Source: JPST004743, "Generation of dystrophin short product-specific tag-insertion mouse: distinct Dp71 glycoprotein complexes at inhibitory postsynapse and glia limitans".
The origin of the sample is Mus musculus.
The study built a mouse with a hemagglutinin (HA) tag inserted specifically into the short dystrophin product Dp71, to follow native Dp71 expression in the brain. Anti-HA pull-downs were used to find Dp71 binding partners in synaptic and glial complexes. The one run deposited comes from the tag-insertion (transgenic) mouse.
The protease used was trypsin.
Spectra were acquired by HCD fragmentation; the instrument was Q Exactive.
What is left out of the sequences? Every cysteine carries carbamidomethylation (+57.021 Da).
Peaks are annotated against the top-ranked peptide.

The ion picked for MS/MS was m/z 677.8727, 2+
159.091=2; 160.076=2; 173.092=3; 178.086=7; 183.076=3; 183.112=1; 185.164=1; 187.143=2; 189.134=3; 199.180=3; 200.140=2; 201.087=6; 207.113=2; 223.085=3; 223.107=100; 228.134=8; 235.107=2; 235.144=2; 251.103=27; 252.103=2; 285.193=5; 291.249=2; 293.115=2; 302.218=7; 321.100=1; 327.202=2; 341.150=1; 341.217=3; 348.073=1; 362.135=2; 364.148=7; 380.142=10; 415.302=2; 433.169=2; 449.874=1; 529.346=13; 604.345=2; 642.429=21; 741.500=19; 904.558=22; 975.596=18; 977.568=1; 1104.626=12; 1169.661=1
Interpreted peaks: 189.134 y1; 302.218 y2; 415.302 y3; 529.346 y4; 642.429 y5; 741.500 y6; 904.558 y7; 975.596 y8; 1104.626 y9; 251.103 b2; 380.142 b3; 285.193 y2-NH3; 362.135 b3-H2O; 433.169 b4-H2O; 223.107 a2; 173.092 internal EA-CO; 183.076 internal EA-H2O; 200.140 internal LN-CO; 201.087 internal EA; 207.113 internal AY-CO; 228.134 internal LN; 235.107 internal AY; 293.115 internal YE; 327.202 internal VLN; 341.217 internal LNI; 364.148 internal YEA
Plausible peptides: {"SYEAYVLNIIR[+14.0157]": 0.90}
Modified residues: methylation on R11
Chemical formula: C63H99N15O18
Calculated mass: 1353.7293 Da
Precursor mass error: +1.2 ppm
Matched intensity: 89%
Species: Mus musculus
Measured neutral mass: 1353.731 Da
Order not shown by the fragments: S1-Y2